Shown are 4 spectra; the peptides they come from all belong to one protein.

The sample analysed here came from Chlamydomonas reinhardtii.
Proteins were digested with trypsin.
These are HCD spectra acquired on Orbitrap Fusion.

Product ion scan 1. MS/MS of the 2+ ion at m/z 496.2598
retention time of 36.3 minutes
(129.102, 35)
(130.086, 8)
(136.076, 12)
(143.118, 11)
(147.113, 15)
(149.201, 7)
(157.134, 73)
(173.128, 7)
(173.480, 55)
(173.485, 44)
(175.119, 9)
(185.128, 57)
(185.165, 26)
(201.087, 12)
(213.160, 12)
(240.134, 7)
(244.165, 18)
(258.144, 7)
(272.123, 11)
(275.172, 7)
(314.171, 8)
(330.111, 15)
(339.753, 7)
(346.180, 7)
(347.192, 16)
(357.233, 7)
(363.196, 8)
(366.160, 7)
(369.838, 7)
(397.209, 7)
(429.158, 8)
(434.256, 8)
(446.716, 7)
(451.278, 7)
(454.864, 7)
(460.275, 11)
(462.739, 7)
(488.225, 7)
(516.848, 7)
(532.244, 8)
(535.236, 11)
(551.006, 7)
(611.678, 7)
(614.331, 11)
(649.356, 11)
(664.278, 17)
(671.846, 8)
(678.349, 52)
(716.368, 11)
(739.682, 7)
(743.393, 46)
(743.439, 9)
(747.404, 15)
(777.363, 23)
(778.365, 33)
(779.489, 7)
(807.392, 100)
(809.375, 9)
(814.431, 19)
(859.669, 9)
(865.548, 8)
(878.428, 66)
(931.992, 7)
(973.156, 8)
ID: LAEAM(ox)IAEK (0.99)
Marked peaks: 147.113 y1 +K | 347.192 y3 +AE | 460.275 y4 +I | 678.349 y6 +AM(ox) | 807.392 y7 +E | 878.428 y8 +A | 185.128 b2 +LA | 314.171 b3 +E | 532.244 b5 +AM(ox) | 716.368 b7 +IA | 129.102 y1-H2O | 130.086 y1-NH3 | 258.144 y2-H2O | 743.393 y7-CH4SO | 814.431 y8-CH4SO | 157.134 a2 | 272.123 internal AEA

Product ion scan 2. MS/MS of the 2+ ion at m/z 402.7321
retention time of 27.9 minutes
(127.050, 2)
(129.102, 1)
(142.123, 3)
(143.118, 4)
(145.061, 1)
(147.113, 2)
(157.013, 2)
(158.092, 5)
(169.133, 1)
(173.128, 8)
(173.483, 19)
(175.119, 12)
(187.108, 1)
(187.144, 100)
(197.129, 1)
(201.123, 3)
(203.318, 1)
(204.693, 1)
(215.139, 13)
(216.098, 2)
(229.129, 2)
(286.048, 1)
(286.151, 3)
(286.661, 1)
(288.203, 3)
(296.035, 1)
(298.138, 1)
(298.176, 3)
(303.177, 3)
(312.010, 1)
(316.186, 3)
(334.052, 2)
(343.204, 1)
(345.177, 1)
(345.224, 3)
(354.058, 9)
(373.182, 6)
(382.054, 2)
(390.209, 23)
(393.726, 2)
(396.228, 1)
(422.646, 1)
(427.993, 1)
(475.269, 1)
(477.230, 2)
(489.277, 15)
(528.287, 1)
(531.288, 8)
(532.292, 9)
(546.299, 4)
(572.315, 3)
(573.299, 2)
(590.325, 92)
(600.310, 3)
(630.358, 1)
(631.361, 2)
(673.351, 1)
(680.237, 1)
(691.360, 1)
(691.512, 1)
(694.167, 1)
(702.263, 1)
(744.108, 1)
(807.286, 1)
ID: TITVSGAR (0.99)
Marked peaks: 175.119 y1 +R | 303.177 y3 +GA | 390.209 y4 +S | 489.277 y5 +V | 590.325 y6 +T | 215.139 b2 +TI | 316.186 b3 +T | 158.092 y1-NH3 | 229.129 y2-NH3 | 286.151 y3-NH3 | 373.182 y4-NH3 | 572.315 y6-H2O | 573.299 y6-NH3 | 286.661 y6-H2O^2+ | 343.204 y7-H2O^2+ | 197.129 b2-H2O | 298.176 b3-H2O | 187.144 a2 | 393.726 prec-H2O^2+ | 127.050 internal SG-H2O | 145.061 internal SG | 173.128 internal TV-CO | 187.108 internal VS | 201.123 internal TV | 216.098 internal SGA | 345.177 internal TVSG

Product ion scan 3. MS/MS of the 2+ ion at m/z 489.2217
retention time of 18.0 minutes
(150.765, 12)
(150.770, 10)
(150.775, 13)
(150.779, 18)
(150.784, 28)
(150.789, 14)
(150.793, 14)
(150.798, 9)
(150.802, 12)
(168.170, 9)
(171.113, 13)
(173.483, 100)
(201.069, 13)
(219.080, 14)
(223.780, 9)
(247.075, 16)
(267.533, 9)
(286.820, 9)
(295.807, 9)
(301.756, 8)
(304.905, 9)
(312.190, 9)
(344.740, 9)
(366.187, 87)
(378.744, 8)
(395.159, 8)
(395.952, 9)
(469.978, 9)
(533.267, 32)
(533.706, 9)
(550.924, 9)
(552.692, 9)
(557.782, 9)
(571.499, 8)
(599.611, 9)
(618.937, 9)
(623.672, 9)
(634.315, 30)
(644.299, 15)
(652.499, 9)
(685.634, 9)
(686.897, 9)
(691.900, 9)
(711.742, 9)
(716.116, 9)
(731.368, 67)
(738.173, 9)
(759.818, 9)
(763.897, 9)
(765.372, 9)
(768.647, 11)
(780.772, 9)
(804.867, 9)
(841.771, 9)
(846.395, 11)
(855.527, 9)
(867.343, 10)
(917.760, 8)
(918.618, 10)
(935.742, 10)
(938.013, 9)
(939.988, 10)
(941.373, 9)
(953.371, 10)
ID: MDPTTQER (0.98)
Marked peaks: 533.267 y4 | 634.315 y5 +T | 731.368 y6 +P | 366.187 y6^2+ | 846.395 y7 +D | 247.075 b2 +MD | 219.080 a2

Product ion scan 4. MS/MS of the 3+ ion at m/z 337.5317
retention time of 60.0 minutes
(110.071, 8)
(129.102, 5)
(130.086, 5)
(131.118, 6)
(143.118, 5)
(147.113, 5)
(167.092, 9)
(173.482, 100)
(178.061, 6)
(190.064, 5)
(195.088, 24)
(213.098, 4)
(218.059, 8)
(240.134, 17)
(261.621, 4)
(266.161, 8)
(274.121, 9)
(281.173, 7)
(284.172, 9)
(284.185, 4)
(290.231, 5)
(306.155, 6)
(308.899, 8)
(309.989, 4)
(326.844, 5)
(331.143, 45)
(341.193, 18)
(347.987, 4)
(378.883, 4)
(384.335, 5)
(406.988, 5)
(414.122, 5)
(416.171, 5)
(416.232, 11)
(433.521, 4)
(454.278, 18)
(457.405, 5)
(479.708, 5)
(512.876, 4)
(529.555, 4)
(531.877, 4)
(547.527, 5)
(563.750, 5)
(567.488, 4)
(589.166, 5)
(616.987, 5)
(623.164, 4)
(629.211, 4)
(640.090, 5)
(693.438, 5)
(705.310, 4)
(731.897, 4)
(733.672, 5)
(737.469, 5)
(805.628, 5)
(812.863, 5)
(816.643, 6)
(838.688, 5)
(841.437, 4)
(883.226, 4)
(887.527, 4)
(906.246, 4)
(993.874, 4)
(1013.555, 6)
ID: LC(cam)GLLIGHK (0.99)
Marked peaks: 147.113 y1 +K | 284.172 y2 +H | 341.193 y3 +G | 454.278 y4 +I | 284.185 y5^2+ +L | 737.469 y7 +GL | 274.121 b2 +LC(cam) | 331.143 b3 +G | 129.102 y1-H2O | 130.086 y1-NH3 | 266.161 y2-H2O | 110.071 imm. H

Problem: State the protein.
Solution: K Homology domain-containing protein (CHLRE_16g672750v5, A8J3F8).

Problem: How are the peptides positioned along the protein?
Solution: LCGLLIGHK (151-159), TITVSGAR (190-197), MDPTTQER (292-299), LAEAMIAEK (312-320).

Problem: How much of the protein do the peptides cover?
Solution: 10%, that is 34 of 338 residues.